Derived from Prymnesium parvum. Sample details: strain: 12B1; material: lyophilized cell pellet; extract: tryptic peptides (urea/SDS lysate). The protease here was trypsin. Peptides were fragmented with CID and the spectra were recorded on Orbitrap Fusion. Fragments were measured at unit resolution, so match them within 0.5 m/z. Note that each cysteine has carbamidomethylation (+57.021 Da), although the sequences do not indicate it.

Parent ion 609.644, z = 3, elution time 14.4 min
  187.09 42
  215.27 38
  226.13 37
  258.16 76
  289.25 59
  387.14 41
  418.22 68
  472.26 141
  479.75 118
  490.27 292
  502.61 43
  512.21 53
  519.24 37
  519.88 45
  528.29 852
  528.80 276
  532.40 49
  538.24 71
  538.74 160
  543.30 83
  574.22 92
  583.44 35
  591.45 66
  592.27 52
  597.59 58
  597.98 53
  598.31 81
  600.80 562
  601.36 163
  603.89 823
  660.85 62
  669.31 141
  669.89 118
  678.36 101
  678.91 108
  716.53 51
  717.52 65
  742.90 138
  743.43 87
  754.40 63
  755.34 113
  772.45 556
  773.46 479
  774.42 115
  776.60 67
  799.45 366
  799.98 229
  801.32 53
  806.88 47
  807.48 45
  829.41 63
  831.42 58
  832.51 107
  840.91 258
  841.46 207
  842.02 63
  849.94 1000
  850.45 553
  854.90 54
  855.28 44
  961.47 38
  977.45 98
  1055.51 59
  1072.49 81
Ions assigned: y(4) = 490.27, y(7) = 773.46, y(10) = 1055.51, y(14)^2 = 678.36, y(15)^2 = 742.90, y(16)^2 = 799.45, y(17)^2 = 849.94, b(5) = 543.30, b(8) = 772.45, b(9) = 829.41, y(2)-NH3 = 258.16, b(6)-NH3 = 583.44, b(8)-H2O = 754.40, b(4) or y(4)-H2O = 472.26, b(14)^2 or y(14)-H2O^2 = 669.31, b(8)-NH3 or y(7)-H2O = 755.34, b(17)^2 or y(17)-H2O^2 = 840.91, prec-H2O^3 = 603.89, y(7) iso1 = 774.42
Suggested sequence: KTLEAGGDGPKPADNTQK (0.99)
PTMs: none; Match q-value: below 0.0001; Precursor neutral mass: 1825.910 Da; Order taken from the database: G6-D8, P10-K11, P12-D14, N15-K18